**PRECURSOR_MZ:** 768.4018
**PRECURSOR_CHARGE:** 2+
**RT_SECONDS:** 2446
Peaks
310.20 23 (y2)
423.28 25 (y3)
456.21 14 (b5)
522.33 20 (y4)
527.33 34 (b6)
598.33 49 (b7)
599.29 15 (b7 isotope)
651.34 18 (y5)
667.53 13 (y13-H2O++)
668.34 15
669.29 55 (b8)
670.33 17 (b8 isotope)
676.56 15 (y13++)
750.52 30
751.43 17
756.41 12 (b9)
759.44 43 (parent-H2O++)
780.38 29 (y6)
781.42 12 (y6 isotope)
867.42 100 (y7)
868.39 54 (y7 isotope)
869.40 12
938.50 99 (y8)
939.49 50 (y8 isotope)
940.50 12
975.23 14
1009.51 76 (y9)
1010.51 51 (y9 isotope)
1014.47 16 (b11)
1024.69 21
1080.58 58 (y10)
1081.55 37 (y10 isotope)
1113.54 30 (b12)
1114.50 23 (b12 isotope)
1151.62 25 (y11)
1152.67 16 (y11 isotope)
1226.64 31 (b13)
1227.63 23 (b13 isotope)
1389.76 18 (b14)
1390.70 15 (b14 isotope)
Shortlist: {"LAAEAAAASEEVIYK": "very strong, 99%"}
Elemental formula: C68H110N16O24 | Calculated mass: 1534.7879 Da | Mass error: +0.8 ppm | Bonds covered: 12 of 14 | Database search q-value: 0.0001 | Protein match: phenylalanine--tRNA ligase (CHLRE_13g603900v5, A0A2K3D1B0) | Protein positions: 61-75 | Organism: Chlamydomonas reinhardtii | Precursor neutral mass: 1534.789 Da | Order taken from the database: L1-A2, A3-E4

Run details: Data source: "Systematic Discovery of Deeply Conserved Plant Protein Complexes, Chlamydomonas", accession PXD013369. Source species: Chlamydomonas reinhardtii. Experimental condition: run type: fraction series; material: whole cells; fraction: 50. The digestion used trypsin. Fragmentation type: CID. MS2 resolution: low (0.5 m/z tolerance).